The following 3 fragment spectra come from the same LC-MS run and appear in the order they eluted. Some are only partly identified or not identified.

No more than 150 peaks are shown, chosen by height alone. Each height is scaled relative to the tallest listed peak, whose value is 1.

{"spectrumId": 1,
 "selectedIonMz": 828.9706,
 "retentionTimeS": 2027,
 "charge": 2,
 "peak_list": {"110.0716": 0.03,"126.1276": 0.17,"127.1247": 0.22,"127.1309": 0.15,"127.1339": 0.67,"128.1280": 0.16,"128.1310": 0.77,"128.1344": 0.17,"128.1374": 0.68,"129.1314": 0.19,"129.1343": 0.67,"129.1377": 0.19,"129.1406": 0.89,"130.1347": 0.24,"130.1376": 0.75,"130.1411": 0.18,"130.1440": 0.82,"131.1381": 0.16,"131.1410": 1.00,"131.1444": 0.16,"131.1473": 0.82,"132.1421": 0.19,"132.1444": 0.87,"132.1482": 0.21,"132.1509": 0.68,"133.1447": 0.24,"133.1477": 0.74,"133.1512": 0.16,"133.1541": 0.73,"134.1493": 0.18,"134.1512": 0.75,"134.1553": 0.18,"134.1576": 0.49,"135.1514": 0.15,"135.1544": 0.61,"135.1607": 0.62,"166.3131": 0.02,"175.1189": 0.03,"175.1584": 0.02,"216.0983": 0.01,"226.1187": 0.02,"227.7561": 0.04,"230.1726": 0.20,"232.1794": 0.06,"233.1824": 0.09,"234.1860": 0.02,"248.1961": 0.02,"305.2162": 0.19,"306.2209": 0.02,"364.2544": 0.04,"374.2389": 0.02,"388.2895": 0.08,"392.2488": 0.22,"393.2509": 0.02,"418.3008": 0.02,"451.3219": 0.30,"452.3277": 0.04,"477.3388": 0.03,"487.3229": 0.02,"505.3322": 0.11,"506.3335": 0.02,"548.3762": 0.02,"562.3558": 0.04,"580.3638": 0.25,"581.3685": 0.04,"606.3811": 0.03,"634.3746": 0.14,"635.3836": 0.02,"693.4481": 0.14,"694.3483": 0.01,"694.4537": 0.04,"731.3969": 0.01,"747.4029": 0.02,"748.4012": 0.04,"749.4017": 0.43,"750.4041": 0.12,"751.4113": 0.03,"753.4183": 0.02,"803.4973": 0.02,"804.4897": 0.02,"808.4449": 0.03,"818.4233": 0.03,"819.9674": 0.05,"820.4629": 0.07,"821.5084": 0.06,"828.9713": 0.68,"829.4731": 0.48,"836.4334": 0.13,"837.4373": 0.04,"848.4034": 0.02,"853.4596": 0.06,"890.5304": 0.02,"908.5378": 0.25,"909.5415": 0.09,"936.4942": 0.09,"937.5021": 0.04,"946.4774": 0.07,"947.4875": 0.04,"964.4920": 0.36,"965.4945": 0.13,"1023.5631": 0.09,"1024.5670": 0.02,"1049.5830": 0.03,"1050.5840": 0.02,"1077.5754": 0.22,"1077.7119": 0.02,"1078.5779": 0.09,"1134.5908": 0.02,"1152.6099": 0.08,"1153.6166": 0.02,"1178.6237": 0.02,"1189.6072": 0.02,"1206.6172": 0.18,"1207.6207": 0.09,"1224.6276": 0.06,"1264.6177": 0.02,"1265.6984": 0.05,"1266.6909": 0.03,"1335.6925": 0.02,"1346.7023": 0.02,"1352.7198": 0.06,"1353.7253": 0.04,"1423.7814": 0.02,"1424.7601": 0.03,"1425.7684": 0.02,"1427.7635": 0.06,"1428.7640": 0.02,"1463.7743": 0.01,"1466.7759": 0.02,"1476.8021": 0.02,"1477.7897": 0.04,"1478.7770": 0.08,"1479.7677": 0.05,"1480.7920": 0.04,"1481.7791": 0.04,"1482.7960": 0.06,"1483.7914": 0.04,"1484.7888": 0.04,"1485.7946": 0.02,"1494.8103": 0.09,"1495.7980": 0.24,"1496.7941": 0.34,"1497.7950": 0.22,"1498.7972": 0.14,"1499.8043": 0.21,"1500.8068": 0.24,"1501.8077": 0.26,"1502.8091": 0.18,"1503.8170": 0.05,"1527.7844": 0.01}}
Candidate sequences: {"(tmtpro)-SLEGGTDLEK(tmtpro)": "medium"}
Fragment assignments:
ion	m/z
reporter ion	126.13
reporter ion	127.12
reporter ion	127.13
reporter ion	127.13
reporter ion	128.13
reporter ion	128.13
reporter ion	128.13
reporter ion	128.14
reporter ion	129.13
reporter ion	129.13
reporter ion	129.14
reporter ion	129.14
reporter ion	130.13
reporter ion	130.14
reporter ion	130.14
reporter ion	130.14
reporter ion	131.14
reporter ion	131.14
reporter ion	131.14
reporter ion	131.15
reporter ion	132.14
reporter ion	132.14
reporter ion	132.15
reporter ion	132.15
reporter ion	133.14
reporter ion	133.15
reporter ion	133.15
reporter ion	133.15
reporter ion	134.15
reporter ion	134.15
reporter ion	134.16
reporter ion	134.16
reporter ion	135.15
reporter ion	135.15
reporter ion	135.16
int GGT	216.10
tag ion	305.22
tag ion isotope	306.22
a1	364.25
b1	392.25
b1 isotope	393.25
y1	451.32
y1 isotope	452.33
a2	477.34
b2-H2O	487.32
b2	505.33
b2 isotope	506.33
y2-H2O	562.36
y2	580.36
y2 isotope	581.37
a3	606.38
b3	634.37
b3 isotope	635.38
y3	693.45
y3 isotope	694.45
p-H2O 2+	819.97
p-NH3 2+	820.46
p 2+	828.97
p 2+ isotope	829.47
a7	936.49
a7 isotope	937.50
b7-H2O	946.48
b7-H2O isotope	947.49
b7	964.49
b7 isotope	965.49
y7	1023.56
y7 isotope	1024.57
a8	1049.58
a8 isotope	1050.58
b8	1077.58
b8 isotope	1078.58
y8-H2O	1134.59
y8	1152.61
y8 isotope	1153.62
a9	1178.62
b9	1206.62
b9 isotope	1207.62
y9	1265.70
y9 isotope	1266.69

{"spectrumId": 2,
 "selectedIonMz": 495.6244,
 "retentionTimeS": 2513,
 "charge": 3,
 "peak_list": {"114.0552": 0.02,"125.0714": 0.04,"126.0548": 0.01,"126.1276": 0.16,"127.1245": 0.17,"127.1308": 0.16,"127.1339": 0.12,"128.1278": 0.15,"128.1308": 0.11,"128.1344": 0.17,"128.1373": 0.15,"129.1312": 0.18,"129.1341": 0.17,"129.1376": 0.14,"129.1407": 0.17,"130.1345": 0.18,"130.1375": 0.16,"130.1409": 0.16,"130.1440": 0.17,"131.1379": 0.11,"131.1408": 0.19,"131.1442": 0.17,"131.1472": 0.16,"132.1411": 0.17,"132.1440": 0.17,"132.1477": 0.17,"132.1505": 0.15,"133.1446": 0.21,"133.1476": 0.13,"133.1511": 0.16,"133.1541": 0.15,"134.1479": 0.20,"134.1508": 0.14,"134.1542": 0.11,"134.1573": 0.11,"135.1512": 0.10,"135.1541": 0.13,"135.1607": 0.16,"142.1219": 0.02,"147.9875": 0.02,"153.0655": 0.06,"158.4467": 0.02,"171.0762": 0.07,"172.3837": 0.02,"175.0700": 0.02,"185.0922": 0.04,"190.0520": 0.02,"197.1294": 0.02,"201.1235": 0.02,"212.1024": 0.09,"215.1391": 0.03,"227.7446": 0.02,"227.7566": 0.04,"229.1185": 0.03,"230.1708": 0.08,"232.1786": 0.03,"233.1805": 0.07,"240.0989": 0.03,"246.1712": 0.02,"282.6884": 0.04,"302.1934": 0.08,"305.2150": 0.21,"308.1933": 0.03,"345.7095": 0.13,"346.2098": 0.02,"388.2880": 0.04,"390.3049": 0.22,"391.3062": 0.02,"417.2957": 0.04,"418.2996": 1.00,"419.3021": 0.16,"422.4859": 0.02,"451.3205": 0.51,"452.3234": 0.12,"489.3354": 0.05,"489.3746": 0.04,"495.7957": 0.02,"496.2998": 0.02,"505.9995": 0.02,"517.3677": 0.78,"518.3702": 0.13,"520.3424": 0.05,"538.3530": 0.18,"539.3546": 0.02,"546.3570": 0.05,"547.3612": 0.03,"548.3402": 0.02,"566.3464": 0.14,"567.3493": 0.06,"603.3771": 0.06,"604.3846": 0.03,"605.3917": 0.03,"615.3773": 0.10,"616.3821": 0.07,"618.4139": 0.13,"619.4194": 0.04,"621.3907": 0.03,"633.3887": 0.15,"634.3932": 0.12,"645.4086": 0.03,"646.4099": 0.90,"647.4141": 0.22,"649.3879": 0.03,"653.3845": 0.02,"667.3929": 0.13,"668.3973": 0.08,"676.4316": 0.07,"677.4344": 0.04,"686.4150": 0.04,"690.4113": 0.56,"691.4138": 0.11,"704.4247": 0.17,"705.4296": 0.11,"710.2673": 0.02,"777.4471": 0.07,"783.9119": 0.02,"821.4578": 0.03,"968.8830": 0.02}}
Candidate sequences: unassigned

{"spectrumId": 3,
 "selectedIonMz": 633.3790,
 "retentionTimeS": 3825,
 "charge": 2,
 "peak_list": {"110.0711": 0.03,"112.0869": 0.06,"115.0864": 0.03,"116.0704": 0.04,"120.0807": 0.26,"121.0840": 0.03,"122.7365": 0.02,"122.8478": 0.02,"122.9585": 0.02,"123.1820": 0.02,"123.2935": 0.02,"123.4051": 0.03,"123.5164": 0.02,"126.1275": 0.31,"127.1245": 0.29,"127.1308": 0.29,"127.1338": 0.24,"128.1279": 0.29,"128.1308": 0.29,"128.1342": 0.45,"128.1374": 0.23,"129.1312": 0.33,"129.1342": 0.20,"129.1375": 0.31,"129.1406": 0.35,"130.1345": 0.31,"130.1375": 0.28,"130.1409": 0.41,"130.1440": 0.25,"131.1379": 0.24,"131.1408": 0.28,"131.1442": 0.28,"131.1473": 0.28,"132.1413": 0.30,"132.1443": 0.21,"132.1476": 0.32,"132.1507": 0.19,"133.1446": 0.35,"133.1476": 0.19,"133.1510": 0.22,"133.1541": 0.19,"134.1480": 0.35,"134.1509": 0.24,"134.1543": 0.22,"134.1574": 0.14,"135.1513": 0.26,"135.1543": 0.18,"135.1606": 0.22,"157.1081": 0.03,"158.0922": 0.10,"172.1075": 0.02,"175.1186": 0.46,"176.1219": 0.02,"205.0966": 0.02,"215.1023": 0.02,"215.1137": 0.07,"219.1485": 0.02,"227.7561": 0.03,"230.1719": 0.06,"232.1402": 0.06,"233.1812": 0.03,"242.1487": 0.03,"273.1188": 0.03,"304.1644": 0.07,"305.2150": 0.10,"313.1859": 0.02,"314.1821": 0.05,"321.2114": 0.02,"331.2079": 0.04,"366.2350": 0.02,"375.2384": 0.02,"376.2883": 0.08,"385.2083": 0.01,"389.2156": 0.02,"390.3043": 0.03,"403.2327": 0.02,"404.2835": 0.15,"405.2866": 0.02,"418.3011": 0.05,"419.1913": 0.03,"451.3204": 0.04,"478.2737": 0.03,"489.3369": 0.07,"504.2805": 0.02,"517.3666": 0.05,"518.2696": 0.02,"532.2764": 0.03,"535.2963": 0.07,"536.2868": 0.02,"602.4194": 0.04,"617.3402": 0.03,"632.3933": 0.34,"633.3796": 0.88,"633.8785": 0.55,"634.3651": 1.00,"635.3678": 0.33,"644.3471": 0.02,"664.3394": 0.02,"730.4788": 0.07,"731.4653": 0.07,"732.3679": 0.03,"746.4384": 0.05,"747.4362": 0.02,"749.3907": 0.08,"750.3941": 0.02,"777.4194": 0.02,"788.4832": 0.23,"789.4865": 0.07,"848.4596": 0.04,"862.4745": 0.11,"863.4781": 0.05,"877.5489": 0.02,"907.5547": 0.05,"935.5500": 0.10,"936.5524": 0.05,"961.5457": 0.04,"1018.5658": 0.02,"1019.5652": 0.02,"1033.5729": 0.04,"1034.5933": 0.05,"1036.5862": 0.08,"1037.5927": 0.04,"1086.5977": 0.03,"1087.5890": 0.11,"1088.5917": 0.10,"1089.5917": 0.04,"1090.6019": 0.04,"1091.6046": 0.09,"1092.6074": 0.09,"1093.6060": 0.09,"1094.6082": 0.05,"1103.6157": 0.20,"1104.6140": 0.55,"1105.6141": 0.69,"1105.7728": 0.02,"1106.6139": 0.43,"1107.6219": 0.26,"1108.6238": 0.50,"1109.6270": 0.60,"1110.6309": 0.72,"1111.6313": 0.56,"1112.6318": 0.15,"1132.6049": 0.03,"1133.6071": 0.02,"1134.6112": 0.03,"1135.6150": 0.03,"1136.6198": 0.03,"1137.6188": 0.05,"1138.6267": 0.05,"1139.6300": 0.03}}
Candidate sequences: {"(tmtpro)-VLDVGFVGR": "fairly high"}
Error: -2.3 ppm
Share of listed intensity explained: 61%
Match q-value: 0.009
From protein: Mitochondrial import inner membrane translocase subunit Tim29 (TIMM29, Q9BSF4)
Fragment assignments:
ion	m/z
immonium R-NH3	112.09
immonium F	120.08
immonium F isotope	121.08
reporter ion	126.13
reporter ion	127.12
reporter ion	127.13
reporter ion	127.13
reporter ion	128.13
reporter ion	128.13
reporter ion	128.13
reporter ion	128.14
reporter ion	129.13
reporter ion	129.13
reporter ion	129.14
reporter ion	129.14
reporter ion	130.13
reporter ion	130.14
reporter ion	130.14
reporter ion	130.14
reporter ion	131.14
reporter ion	131.14
reporter ion	131.14
reporter ion	131.15
reporter ion	132.14
reporter ion	132.14
reporter ion	132.15
reporter ion	132.15
reporter ion	133.14
reporter ion	133.15
reporter ion	133.15
reporter ion	133.15
reporter ion	134.15
reporter ion	134.15
reporter ion	134.15
reporter ion	134.16
reporter ion	135.15
reporter ion	135.15
reporter ion	135.16
y1-H2O	157.11
y1-NH3	158.09
y1	175.12
y1 isotope	176.12
y2-NH3	215.11
y2	232.14
int VGF	304.16
tag ion	305.22
y3-NH3	314.18
y3	331.21
a1	376.29
int LDVG	385.21
int VGFV	403.23
b1	404.28
b1 isotope	405.29
int DVGF	419.19
y4	478.27
b2	517.37
y5-NH3	518.27
y5	535.30
y6-NH3	617.34
p 2+	633.38
p 2+ isotope	633.88
b4	731.47
y7-NH3	732.37
y7	749.39
y7 isotope	750.39
b5	788.48
b5 isotope	789.49
y8	862.47
y8 isotope	863.48
a6	907.55
b6	935.55
b6 isotope	936.55

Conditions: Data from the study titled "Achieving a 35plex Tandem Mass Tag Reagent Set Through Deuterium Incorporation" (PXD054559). Sample organism: Homo sapiens. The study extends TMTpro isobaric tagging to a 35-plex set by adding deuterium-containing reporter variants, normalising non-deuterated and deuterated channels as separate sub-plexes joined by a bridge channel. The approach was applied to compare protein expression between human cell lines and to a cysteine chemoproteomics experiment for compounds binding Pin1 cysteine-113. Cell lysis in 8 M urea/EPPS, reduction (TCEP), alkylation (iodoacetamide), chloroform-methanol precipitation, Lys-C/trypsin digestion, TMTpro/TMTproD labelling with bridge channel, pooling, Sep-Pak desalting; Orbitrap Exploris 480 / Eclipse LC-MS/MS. The sample: material: cells. Digestion protease: trypsin. Peptides were fragmented with HCD.